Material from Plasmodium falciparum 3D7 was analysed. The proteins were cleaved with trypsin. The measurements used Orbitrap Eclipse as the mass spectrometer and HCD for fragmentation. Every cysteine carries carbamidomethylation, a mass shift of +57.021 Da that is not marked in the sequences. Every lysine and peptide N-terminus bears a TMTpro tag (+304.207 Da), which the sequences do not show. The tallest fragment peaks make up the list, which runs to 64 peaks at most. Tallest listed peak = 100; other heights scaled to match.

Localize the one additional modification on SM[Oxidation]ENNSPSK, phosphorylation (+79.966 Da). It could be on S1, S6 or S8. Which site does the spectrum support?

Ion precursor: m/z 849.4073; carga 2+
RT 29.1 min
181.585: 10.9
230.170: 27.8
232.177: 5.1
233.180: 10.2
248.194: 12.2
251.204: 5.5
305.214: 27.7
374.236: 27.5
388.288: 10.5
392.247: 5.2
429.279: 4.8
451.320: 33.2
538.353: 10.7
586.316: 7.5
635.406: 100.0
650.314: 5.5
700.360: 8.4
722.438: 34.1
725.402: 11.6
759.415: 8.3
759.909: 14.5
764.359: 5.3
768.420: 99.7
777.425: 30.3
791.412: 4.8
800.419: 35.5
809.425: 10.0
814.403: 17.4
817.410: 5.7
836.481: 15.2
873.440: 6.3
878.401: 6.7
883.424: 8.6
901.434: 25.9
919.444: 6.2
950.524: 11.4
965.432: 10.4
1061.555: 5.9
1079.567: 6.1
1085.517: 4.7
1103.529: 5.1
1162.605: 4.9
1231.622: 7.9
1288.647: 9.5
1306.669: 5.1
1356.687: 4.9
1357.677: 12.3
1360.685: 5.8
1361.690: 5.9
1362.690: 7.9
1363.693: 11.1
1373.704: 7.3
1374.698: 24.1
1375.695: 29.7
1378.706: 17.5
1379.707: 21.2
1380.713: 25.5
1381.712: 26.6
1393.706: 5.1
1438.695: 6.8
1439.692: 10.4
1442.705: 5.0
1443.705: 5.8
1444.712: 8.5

The modified site is S1, giving S[Phospho]M[Oxidation]ENNSPSK. Checked against y4 at 722.438, y5 at 836.481 and y6 at 950.524: S1 fits, no fit for S6. Take y3 at 635.406, y4 at 722.438 and y5 at 836.481: this evidence fits S1 and not S8.

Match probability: 99%
Annotation: 305.214 tag ion | 451.320 y1 | 538.353 y2 | 635.406 y3 | 650.314 b3-H3PO4 | 722.438 y4 | 764.359 b4-H3PO4 | 800.419 parent-H3PO4^2 | 817.410 parent-CH4SO^2 | 836.481 y5 | 878.401 b5-H3PO4 | 950.524 y6 | 965.432 b6-H3PO4 | 1061.555 y7-H2O | 1079.567 y7 | 1162.605 y8-CH4SO